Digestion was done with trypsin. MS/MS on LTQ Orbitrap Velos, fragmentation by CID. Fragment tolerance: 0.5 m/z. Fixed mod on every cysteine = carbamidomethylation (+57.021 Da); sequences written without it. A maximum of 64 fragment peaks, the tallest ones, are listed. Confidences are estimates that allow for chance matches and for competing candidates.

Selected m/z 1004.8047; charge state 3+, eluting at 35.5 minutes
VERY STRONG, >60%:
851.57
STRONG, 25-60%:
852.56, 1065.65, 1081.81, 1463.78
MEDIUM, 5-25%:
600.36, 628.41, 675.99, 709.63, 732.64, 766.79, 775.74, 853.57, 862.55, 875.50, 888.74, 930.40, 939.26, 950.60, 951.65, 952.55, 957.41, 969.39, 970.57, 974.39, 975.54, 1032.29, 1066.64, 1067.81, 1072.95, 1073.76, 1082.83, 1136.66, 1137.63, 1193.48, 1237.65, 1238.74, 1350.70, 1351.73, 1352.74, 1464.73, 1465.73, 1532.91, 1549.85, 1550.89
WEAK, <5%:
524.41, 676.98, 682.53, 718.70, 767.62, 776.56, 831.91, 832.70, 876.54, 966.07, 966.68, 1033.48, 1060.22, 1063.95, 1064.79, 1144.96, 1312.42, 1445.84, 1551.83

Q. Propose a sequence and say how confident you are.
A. YPETHPHSNTGELPTNTADVPTEFTTR
ID confidence: 99%

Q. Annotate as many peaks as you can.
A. y4 (524.41), a5 (600.36), b5 (628.41), b12++ (675.99), b13++ (732.64), y14++ (775.74), y7 (851.57), y7 iso1 (852.56), b7 (862.55), y24+++ (875.50), b16++ (888.74), b17++ (939.26), y8 (950.60), b18++ (974.39), y18++ (975.54), b19++ (1032.29), y9 (1065.65), y9 iso1 (1066.64), b20++ (1081.81), y10 (1136.66), y10 iso1 (1137.63), y22++ (1193.48), y11 (1237.65), y11 iso1 (1238.74), y24++ (1312.42), b12 (1350.70), y12 (1351.73), y12 iso1 (1352.74), b13-H2O (1445.84), b13 (1463.78), b13 iso1 (1464.73), y14 (1549.85), y14 iso1 (1550.89)

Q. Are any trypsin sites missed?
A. Zero.

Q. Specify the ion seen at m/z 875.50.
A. The peak at m/z 875.50 is the ion y24+++, which here means the last 24 residues (THPHSNTGELPTNTADVPTEFTTR), charge 3+.

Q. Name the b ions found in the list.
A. b5, b7, b12, b13, b16, b17, b18, b19 and b20.

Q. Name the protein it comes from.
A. Protein INO2 (INO2, P26798), residues 170 to 196.